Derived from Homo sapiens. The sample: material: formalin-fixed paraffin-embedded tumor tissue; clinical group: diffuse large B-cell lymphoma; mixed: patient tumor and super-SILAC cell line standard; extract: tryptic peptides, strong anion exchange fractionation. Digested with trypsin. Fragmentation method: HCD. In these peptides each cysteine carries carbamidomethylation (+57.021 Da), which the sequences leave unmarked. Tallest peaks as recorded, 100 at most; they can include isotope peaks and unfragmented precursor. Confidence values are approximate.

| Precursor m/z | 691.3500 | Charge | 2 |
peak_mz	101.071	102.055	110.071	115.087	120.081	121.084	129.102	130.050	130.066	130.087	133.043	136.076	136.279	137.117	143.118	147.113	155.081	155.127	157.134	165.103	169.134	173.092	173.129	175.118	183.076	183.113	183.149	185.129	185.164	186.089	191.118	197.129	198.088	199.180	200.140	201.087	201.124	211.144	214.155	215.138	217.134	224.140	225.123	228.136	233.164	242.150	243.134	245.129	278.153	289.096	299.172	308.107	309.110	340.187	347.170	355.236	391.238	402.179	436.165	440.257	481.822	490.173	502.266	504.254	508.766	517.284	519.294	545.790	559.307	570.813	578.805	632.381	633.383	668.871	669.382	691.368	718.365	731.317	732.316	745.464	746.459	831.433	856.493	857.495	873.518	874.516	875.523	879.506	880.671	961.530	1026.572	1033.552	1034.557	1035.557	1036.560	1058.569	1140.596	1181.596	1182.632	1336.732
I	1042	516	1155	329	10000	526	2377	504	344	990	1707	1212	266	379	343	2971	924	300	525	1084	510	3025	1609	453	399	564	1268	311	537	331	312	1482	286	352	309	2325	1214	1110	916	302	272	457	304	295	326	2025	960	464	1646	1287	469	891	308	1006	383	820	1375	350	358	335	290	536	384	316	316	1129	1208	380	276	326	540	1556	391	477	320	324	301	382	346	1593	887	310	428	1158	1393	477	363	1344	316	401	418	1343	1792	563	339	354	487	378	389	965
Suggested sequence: EAFCQLLQLMK picked at isotope +1
Est. probability: 0.90
Could also be: -
Chemical formula: C61H101N15O17S2
Monoisotopic mass: 1379.6941 Da
Matched intensity: 61%
Source protein: Phosphatidylinositol 3,4,5-trisphosphate 5-phosphatase 2 (INPPL1, O15357)
Residues: 402-412
Neutral mass: 1380.685 Da (M+1 peak)
Order not shown by the fragments: E1-A2
Fragment assignments: 101.071 Imm-Q, 102.055 a1, 120.081 Imm-F, 121.084 Imm-F iso1, 129.102 y1-H2O, 130.087 y1-NH3, 133.043 Imm-C(cam), 147.113 y1, 173.092 a2, 183.076 b2-H2O, 201.087 b2, 214.155 int(QL-CO), 242.150 int(QL), 278.153 y2, 289.096 int(CQ), 308.107 int(FC), 309.110 int(FC) iso1, 355.236 int(QLL), 391.238 y3, 402.179 int(CQL), 436.165 int(FCQ), 490.173 b4-H2O, 502.266 y4-NH3, 508.766 y8-NH3++, 517.284 y8++, 519.294 y4, 632.381 y5, 633.383 y5 iso1, 731.317 b6-H2O, 732.316 b6-H2O iso1, 745.464 y6, 856.493 y7-NH3, 857.495 y7-NH3 iso1, 873.518 y7, 874.516 y7 iso1, 875.523 y7 iso2, 1033.552 y8, 1034.557 y8 iso1, 1035.557 y8 iso2, 1036.560 y8 iso3